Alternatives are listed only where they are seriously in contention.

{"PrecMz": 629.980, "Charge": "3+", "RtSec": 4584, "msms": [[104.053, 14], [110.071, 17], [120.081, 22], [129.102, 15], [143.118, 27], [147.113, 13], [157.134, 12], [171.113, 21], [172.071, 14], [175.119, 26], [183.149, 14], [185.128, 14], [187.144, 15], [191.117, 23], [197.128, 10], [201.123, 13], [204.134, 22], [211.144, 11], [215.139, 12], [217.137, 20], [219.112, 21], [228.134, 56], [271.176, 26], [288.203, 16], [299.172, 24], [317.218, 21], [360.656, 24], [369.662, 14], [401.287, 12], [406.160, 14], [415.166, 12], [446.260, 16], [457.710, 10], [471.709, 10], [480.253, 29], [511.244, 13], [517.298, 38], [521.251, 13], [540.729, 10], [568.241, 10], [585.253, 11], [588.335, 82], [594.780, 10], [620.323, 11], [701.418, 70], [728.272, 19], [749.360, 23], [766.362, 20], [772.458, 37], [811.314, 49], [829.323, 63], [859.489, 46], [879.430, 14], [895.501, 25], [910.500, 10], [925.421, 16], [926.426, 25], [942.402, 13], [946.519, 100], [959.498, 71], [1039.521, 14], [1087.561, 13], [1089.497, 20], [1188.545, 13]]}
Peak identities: 946.519 (y10), 588.335 (y6), 701.418 (y7), 829.323 (b8), 811.314 (b8-H2O), 859.489 (y9), 517.298 (y5), 772.458 (y8), 204.134 (y2), 317.218 (y3), 728.272 (b7), 110.071 (immonium H), 446.260 (y4), 129.102 (y1-H2O), 187.144 (int(TL-CO)), 406.160 (b8-H2O++), 185.128 (int(AL)), 942.402 (b9), 201.123 (int(LS)), 147.113 (y1), 415.166 (b8++), 215.139 (int(TL)), 157.134 (int(AL-CO)), 585.253 (b12-H2O++), 197.128 (int(TL-H2O)), 471.709 (b9++), 568.241 (b6)
Possible identities: {"NTHGTGC(+57.02)TLSSALAAELGK": "99%"}
Modifications: carbamidomethylation on C7; Elemental formula: C77H130N24O29S; Intensity explained: 50%; Cleavages seen: 13 of 18; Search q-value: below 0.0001; Residues whose order the peaks leave open: N1-G6
Probable second peptide in the scan: AVGAPIEVAGM(+15.99)AR/2 at m/z 629.33, with 171.113 (b2), 175.119 (y1), 228.134 (b3), 299.172 (b4), 521.251 (y5), 749.360 (y7), 959.498 (y9), 1087.561 (y11)

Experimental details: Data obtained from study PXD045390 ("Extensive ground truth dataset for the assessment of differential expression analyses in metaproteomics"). The proteins underwent trypsin digestion. The fragmentation method was HCD, and the measurements were made on Orbitrap Exploris 480.